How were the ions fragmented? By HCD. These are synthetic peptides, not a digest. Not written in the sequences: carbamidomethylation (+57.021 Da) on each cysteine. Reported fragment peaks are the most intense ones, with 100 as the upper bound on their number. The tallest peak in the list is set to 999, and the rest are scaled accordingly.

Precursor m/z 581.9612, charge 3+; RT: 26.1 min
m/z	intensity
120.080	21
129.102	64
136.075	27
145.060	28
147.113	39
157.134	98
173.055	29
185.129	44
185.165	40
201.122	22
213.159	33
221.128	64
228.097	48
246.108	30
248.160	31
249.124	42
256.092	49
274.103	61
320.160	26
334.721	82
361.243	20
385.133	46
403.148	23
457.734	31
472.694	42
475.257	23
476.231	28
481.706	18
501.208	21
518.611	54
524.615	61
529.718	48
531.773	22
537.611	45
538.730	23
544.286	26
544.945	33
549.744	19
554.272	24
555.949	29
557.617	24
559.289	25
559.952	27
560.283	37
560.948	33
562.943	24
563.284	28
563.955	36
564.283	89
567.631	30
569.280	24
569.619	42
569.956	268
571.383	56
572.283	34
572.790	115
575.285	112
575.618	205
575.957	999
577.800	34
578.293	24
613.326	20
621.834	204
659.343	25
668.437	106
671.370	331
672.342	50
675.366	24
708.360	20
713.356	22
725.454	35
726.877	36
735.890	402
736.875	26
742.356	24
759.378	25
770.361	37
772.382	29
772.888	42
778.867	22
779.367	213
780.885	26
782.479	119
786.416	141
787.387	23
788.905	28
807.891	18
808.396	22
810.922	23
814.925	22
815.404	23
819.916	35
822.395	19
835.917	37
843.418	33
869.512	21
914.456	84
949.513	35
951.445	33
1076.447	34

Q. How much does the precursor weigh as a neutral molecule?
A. The value is 1742.862 Da, the product of (m/z − 1.00728) and 3.

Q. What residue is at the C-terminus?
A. K (lysine).

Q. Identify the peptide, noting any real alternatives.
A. DGTEVRCGSGGPPIITK [confident]

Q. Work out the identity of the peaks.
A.
y1-H2O+	129.102
a2+	145.060
y1+	147.113
b2+	173.055
a3+	246.108
y2+	248.160
b3-H2O+	256.092
b3+	274.103
y6++	334.721
y3+	361.243
b4-H2O+	385.133
b4+	403.148
b9-H2O++	472.694
b9++	481.706
b10-H2O++	501.208
y15+++	524.615
b11-H2O++	529.718
b11++	538.730
y5+	571.383
prec-H2O+++	575.957
y12-NH3++	613.326
y12++	621.834
y6+	668.437
y13++	671.370
y7+	725.454
y14-H2O++	726.877
y14++	735.890
y8+	782.479
y15++	786.416
y16++	814.925
y9+	869.512
b11+	1076.447